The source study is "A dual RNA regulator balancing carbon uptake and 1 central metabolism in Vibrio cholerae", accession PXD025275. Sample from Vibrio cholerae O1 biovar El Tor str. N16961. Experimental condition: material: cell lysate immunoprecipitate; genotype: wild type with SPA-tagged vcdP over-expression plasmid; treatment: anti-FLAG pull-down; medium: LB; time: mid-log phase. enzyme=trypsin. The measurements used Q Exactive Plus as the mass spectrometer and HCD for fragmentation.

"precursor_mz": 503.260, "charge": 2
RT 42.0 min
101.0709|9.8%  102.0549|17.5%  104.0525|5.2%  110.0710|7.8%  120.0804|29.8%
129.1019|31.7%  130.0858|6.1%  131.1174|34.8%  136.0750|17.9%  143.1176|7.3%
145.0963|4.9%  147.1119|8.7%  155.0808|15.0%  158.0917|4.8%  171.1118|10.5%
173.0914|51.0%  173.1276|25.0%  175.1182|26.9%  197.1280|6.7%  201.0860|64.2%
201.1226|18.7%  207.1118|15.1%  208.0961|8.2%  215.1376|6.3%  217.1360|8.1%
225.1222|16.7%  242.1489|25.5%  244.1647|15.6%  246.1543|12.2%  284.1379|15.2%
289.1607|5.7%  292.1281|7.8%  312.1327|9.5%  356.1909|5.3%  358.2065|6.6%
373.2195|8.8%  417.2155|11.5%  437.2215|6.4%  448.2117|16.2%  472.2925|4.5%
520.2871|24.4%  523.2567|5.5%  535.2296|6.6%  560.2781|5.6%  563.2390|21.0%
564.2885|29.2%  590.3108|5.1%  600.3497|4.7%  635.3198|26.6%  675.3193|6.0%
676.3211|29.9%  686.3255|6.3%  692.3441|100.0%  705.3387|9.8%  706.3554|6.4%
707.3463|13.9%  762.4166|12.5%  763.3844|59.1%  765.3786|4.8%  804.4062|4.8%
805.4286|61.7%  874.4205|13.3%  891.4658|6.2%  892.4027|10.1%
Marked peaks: y1 +R at 175.1182; y2 +N at 289.1607; y3 +Q at 417.2155; y4 +F at 564.2885; y5 +A at 635.3198; y6 +G at 692.3441; y7 +L at 805.4286; b2 +AE at 201.0860; y1-NH3 at 158.0917; y6-NH3 at 675.3193; a2 at 173.0914; LGA internal at 242.1489; immonium Q at 101.0709; immonium E at 102.0549; immonium F at 120.0804
Candidate: AELGAFQNR - very strong
Molecular formula: C43H68N14O14
Monoisotopic mass: 1004.5039 Da
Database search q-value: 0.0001
Observed mass: 1004.505 Da